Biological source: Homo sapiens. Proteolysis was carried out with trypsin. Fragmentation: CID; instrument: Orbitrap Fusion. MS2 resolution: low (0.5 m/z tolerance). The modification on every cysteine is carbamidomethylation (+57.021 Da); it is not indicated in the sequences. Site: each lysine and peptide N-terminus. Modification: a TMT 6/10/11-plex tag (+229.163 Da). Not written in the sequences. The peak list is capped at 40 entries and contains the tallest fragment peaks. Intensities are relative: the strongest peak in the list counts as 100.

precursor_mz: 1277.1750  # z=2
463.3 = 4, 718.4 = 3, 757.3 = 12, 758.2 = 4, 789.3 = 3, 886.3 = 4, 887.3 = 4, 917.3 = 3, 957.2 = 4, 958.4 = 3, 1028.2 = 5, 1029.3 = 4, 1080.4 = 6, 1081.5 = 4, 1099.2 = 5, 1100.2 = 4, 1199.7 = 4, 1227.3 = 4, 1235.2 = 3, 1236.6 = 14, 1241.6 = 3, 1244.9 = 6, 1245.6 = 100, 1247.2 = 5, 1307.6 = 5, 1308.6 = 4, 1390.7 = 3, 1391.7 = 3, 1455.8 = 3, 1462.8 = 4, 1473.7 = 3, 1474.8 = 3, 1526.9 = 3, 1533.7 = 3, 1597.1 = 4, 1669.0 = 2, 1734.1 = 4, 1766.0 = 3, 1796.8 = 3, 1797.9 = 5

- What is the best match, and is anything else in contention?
  NINADEAAAM(+15.99)GAVYQAAALSK [very strong]

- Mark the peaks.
  y2+ (463.3), y5+ (718.4), y6+ (789.3), y7+ (917.3), y8+ (1080.4), y11+ (1307.6), y16+ (1796.8), b5+ (757.3), b6+ (886.3), b7+ (957.2), b8+ (1028.2), b13+ (1473.7), b5+ iso1 (758.2), b8+ iso1 (1029.3), y11+ iso1 (1308.6), b13+ iso1 (1474.8), y16+ iso1 (1797.9)

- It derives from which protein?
  Hypoxia up-regulated protein 1 (HYOU1, Q9Y4L1), residues 408 to 428.

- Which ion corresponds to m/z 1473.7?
  m/z 1473.7 represents b13+, namely the first 13 residues (NINADEAAAMGAV), charge 1+.

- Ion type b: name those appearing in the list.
  b5, b6, b7, b8 and b13.